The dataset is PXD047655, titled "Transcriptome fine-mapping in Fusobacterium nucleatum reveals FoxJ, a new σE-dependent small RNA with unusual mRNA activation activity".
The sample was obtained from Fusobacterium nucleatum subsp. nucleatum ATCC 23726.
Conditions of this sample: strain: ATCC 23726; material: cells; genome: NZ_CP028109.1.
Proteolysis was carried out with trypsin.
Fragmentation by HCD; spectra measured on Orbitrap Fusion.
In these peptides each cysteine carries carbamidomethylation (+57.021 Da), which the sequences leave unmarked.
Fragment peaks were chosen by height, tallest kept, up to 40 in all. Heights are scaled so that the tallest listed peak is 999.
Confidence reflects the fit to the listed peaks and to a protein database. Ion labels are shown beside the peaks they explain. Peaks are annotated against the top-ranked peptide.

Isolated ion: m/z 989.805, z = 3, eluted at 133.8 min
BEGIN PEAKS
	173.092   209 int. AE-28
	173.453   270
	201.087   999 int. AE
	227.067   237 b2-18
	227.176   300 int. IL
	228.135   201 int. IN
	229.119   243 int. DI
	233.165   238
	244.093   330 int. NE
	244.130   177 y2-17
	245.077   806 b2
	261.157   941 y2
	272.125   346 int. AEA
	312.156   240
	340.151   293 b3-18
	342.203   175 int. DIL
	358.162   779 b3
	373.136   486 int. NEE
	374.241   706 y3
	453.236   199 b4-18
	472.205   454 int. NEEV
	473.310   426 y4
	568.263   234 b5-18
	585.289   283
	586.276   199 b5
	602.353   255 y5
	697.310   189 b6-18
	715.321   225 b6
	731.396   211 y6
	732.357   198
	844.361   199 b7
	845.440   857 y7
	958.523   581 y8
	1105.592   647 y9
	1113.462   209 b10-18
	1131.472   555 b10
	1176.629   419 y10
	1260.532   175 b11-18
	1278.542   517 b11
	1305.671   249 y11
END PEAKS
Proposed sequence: EDILDEETGEFIAEAEAFINEEVINK [0.99]
Calculated monoisotopic mass: 2966.3921 Da | Explained intensity: 92% | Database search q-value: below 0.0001 | Protein match: DNA-directed RNA polymerase subunit beta (rpoB, Q8RHI6) | Location: 257-282 | Species: Fusobacterium nucleatum | Observed mass: 2966.393 Da | Residues the ladder does not order: E1-D2, L4-D5, T8-E10, I12-A15, N25-K26